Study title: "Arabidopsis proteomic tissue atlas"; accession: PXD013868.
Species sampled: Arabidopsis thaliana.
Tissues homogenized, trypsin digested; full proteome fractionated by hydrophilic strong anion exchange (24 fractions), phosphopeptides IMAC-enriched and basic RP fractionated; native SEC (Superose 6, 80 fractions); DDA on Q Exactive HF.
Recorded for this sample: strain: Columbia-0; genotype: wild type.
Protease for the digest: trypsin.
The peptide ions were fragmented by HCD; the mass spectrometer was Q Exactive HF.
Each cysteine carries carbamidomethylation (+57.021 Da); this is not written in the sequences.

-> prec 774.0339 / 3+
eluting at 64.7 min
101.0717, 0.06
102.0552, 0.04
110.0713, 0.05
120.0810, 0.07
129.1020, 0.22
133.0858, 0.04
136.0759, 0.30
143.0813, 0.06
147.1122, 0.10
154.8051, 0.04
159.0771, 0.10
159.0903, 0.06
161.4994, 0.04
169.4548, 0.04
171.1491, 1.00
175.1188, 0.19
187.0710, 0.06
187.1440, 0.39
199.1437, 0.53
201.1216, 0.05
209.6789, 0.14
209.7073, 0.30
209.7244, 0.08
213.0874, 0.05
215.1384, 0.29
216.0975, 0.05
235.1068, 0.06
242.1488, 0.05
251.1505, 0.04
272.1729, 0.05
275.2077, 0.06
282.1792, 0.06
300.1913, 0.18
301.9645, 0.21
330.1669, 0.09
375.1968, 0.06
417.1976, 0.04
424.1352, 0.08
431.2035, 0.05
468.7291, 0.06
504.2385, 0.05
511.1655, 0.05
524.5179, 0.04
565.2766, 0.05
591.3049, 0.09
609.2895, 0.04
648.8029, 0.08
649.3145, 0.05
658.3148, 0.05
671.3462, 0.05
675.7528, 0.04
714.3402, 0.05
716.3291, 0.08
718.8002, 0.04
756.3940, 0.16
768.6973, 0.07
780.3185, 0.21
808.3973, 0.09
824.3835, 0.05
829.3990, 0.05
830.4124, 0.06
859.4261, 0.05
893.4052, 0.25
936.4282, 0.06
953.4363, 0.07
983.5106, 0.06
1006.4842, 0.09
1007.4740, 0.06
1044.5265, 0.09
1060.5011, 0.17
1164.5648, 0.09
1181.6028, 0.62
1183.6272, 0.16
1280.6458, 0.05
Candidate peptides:
#1 DADKLQHQGYGTLLM[Oxidation]EEAER: 0.99
PTMs: oxidation on M15; Error: -0.1 ppm; Residues whose order the peaks leave open: D1-A2, D3-Q6, G9-Y10, G11-T12, M15-E16, A18-E19
What each peak is: 136.08 (imm(Y)), 893.41 (y7), 780.32 (y6), 175.12 (y1), 159.08 (a2), 1006.48 (y8), 808.40 (b7), 1164.56 (y10), 648.80 (b12-18^2), 101.07 (imm(Q)), 375.20 (y3), 187.07 (b2), 468.73 (b8^2), 504.24 (y4), 714.34 (b13^2), 829.40 (y7-64), 671.35 (b6), 110.07 (imm(H)), 102.06 (imm(E))